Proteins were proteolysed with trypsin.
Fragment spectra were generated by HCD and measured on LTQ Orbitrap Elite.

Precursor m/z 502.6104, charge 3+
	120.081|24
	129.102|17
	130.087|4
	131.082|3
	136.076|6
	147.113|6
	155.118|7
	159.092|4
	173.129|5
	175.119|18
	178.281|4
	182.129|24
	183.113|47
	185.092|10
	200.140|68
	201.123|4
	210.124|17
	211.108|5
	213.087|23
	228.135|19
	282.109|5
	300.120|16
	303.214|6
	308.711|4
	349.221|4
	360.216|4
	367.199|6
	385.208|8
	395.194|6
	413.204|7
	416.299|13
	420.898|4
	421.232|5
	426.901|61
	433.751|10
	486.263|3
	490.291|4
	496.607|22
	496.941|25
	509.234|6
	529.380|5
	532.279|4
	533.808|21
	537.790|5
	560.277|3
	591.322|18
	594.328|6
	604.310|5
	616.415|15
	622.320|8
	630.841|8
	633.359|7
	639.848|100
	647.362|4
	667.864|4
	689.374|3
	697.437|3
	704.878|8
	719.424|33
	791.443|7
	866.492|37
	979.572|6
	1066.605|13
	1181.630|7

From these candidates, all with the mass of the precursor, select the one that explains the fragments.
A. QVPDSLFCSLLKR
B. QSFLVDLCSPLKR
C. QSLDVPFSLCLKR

Option A. b and y ions matched: 18 for A, 4 for B and 8 for C.

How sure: secure
Assigned peaks:
  120.081 immonium F
  173.129 internal-SL-CO
  175.119 y1
  183.113 internal-SL-H2O
  185.092 internal-PD-CO
  200.140 a2
  201.123 internal-SL
  210.124 b2-H2O
  211.108 b2-NH3
  213.087 internal-PD
  228.135 b2
  282.109 internal-PDS-H2O
  300.120 internal-PDS
  303.214 y2
  308.711 y5++
  360.216 y6++
  413.204 internal-PDSL
  416.299 y3
  426.901 y11+++
  433.751 y7++
  490.291 y8++
  496.607 precursor-H2O+++
  496.941 precursor-H2O+++ isotope
  509.234 b5-H2O
  529.380 y4
  533.808 y9++
  591.322 y10++
  616.415 y5
  622.320 b6-H2O
  630.841 y11-H2O++
  639.848 y11++
  719.424 y6
  866.492 y7
  979.572 y8
  1066.605 y9
  1181.630 y10